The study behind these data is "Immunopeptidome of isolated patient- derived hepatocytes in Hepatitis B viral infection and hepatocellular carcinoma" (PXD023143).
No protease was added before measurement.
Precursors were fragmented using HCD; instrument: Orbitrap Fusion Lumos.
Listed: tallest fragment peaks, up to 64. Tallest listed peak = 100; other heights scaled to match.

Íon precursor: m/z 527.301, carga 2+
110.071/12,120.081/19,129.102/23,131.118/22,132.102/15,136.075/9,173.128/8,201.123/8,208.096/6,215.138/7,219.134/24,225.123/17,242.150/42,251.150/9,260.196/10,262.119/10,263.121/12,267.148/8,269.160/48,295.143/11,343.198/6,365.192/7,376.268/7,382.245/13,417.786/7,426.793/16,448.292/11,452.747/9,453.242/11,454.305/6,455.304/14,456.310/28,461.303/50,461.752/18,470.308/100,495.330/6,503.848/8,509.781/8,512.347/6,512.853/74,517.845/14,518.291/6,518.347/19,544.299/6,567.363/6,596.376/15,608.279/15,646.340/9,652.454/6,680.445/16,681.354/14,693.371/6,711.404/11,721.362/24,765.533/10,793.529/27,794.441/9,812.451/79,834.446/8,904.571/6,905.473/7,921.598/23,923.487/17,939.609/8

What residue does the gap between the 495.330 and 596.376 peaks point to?
Peak-to-peak difference 101.046; matches threonine (T), residue mass 101.048.

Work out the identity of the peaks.
812.451 (y7); 269.160 (y2); 242.150 (b2); 461.752 (b8^2+); 225.123 (b2-NH3); 923.487 (y8-NH3); 132.102 (y1); 596.376 (y5); 382.245 (y3); 110.071 (imm. H); 453.242 (b8-NH3^2+); 711.404 (y6); 794.441 (y7-H2O); 251.150 (y2-H2O); 452.747 (b8-H2O^2+); 905.473 (b8-NH3); 495.330 (y4); 343.198 (b3); 518.291 (p-H2O^2+)

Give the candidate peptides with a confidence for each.
1) LQTDTLLHL, almost certain

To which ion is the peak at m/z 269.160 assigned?
The ion at m/z 269.160 is y2, corresponding to the last 2 residues (HL), charge 1+.